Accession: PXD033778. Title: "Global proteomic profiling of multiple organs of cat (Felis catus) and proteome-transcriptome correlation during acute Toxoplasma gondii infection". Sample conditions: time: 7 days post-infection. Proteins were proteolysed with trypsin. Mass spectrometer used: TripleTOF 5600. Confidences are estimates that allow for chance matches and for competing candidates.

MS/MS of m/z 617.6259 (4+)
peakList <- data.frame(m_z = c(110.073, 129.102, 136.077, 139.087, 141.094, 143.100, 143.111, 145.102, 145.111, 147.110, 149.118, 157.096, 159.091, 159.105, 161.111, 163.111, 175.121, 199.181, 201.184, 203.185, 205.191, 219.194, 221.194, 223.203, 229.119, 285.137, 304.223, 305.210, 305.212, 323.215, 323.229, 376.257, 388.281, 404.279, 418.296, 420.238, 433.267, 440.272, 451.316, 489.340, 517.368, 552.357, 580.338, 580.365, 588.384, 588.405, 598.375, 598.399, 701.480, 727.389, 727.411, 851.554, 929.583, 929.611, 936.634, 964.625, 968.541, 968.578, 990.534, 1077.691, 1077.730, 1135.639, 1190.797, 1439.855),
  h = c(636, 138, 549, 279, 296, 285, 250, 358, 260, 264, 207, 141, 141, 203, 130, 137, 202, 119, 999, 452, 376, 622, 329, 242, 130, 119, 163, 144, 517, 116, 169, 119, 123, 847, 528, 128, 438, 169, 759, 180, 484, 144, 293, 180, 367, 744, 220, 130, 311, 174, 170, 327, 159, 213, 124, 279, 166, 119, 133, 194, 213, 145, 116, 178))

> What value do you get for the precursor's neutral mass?
M = (m/z − 1.00728) × 4 = 2466.474 Da.

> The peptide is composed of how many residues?
It contains 14 residues.

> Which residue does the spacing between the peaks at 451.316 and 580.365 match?
Observed 129.049, residue mass 129.043, matched to glutamate (E).

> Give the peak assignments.
451.316 (y1) | 580.365 (y2) | 1439.855 (y7) | 404.279 (b1) | 517.368 (b2) | 588.405 (b3) | 701.480 (b4) | 929.611 (b6) | 305.212 (intact tag)

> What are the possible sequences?
#1 (+304.21)-VLALLDVPDK(+304.21)SQEK(+304.21) [99%]

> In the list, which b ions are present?
b1, b2, b3, b4 and b6.

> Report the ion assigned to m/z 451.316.
For m/z 451.316, the assignment is y1: the last residue (K), charge 1+.

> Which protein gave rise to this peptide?
Golgi-resident adenosine 3',5'-bisphosphate 3'-phosphatase (BPNT2, A0ABI7Y142), residues 274 to 287.